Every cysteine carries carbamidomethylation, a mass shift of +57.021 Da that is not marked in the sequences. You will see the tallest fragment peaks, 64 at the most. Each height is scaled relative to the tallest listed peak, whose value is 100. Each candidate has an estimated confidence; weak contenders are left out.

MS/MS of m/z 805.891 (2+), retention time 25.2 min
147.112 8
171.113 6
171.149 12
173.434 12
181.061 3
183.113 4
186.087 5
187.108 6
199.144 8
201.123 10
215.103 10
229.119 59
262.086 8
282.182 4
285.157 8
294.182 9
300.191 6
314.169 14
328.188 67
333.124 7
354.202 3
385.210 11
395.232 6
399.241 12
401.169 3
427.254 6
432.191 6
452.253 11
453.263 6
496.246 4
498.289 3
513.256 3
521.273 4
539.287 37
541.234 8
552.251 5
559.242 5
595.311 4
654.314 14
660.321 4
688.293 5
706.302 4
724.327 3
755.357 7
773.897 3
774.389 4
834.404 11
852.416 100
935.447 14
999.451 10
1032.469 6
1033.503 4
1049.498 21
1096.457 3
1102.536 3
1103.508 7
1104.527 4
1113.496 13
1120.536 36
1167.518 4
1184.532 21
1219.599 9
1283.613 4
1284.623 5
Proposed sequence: IDVVANM(+15.99)PTDSGTFK (secure)
Mods: oxidation on M7; Chemical formula: C69H111N17O25S; Calculated monoisotopic mass: 1609.7658 Da; Matched intensity: 83%; Backbone bonds with an ion: 13 of 14; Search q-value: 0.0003; Protein: Riboflavin biosynthesis protein RibBA (ribA, D5RAX5)
Peak assignments: y8 852.416, b3 328.188, b2 229.119, y5 539.287, y11-CH4SO 1120.536, y11 1184.532, y10-CH4SO 1049.498, y9-CH4SO 935.447, y6 654.314, y10 1113.496, int(VV-CO) 171.149, y4 452.253, y8-H2O 834.404, int(DVVA) 385.210, y9 999.451, int(DV) 215.103, a2 201.123, y2 294.182, y12-CH4SO 1219.599, int(VV) 199.144, int(VAN) 285.157, y1 147.112, int(NM(+15.99)) 262.086, y7 755.357, int(ANM(+15.99)) 333.124, a3 300.191, b4 427.254, int(VA) 171.113, int(VANM(+15.99)) 432.191, y3 395.232, int(DV-CO) 187.108, int(PTDSGT) 559.242, y12 M+1 1284.623, int(AN) 186.087, y11-NH3 1167.518, y12 1283.613, b6-NH3 595.311, y5-H2O 521.273, b5 498.289, y10-NH3 1096.457, int(PTDS) 401.169, p-CH4SO++ 773.897

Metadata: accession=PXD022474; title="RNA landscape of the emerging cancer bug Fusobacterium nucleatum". Species sampled: Fusobacterium nucleatum subsp. nucleatum ATCC 23726. Sample details: strain: ATCC 23726. Peptides were generated by digestion with trypsin. Instrument: Orbitrap Fusion; fragmentation: HCD.